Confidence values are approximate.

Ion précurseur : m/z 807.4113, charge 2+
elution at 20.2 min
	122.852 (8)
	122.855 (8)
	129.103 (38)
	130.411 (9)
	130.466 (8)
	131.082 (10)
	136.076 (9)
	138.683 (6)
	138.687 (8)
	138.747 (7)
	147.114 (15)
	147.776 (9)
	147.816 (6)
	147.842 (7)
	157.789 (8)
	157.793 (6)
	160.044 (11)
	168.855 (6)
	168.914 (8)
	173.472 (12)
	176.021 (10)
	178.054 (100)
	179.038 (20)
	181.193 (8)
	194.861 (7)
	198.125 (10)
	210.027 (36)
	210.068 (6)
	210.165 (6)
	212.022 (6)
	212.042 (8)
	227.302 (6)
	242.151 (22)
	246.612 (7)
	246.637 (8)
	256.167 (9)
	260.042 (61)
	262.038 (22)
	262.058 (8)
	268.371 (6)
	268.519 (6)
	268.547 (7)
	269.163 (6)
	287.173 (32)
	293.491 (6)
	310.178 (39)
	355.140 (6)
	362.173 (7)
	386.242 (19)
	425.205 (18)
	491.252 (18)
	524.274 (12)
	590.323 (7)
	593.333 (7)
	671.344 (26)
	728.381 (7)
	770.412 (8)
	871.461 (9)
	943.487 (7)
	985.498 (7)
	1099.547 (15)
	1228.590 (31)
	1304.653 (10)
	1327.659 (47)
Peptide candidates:
1) [+57.0215]-TKVENNTVFVDYK (85%)
Mods: carbamidomethylation on the N-terminus
Elemental formula: C72H112N18O24
Theoretical neutral mass: 1612.8097 Da
Precursor error: -1.0 ppm
Share of listed intensity explained: 40%
Bonds covered: 12 of 12
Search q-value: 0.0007
From protein: Putative rieske (2Fe-2S) subunit of the bc1 complex (isp, Q1Q1H3)
Neutral mass: 1612.808 Da
Annotated peaks: {"y1-18": 129.103, "a1": 131.082, "imm. Y": 136.076, "y1": 147.114, "b2-18": 269.163, "b2": 287.173, "y2": 310.178, "int. FVD": 362.173, "b3": 386.242, "y3": 425.205, "y4": 524.274, "y5": 671.344, "y12(2+)": 728.381, "y6": 770.412, "y7": 871.461, "b8": 943.487, "y8": 985.498, "y9": 1099.547, "y10": 1228.590, "b11": 1304.653, "y11": 1327.659}

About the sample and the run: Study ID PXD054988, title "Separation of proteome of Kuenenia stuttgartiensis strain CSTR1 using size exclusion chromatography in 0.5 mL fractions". The analysed material came from Candidatus Kuenenia stuttgartensis. The sample: run type: fraction series; strain: CSTR1; material: cell extract; extract: size exclusion fraction F4 (0.5 mL); fraction: F4. Digestion: trypsin. Mass spectrometer Orbitrap Fusion, fragmentation HCD.